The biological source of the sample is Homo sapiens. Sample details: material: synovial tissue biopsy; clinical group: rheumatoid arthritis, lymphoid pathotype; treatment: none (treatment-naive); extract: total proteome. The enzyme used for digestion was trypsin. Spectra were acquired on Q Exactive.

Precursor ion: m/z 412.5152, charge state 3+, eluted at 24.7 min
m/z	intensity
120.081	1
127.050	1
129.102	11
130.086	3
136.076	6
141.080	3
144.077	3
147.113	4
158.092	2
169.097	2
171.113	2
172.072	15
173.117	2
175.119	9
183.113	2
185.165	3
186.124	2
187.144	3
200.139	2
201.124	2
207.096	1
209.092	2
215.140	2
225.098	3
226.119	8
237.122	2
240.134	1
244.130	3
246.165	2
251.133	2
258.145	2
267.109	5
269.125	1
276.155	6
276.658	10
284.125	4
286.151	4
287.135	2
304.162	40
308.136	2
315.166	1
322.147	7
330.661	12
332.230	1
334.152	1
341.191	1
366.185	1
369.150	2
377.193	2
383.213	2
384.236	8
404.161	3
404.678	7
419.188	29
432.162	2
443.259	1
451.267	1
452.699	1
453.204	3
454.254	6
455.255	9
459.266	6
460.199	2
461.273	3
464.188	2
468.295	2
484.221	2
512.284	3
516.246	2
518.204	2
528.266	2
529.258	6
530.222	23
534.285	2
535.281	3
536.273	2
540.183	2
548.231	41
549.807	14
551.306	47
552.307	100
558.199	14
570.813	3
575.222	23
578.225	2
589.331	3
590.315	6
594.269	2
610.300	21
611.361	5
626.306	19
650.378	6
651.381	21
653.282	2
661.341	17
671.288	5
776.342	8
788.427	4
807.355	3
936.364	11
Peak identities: 144.077 is a2+, 158.092 is y1-NH3+, 172.072 is b2+, 175.119 is y1+, 286.151 is y2-H2O+, 287.135 is y2-NH3+, 304.162 is y2+, 404.161 is internal KC(cam)D, 419.188 is y3+, 460.199 is b4+, 518.204 is internal NKC(cam)D, 530.222 is y4-H2O+, 548.231 is y4+, 558.199 is b5-NH3+, 575.222 is b5+, 671.288 is b6-NH3+, 776.342 is y6+
Proposed peptide: GNKC(cam)DLEDER, 0.99
PTMs: carbamidomethylation on C4 | Formula: C47H78N16O21S | Precursor mass error: -0.8 ppm | Bond coverage: 7 of 9 | Neutral mass: 1234.524 Da | Peptide ends: one end was not made by the enzyme | Order not shown by the fragments: G1-N2, K3-C4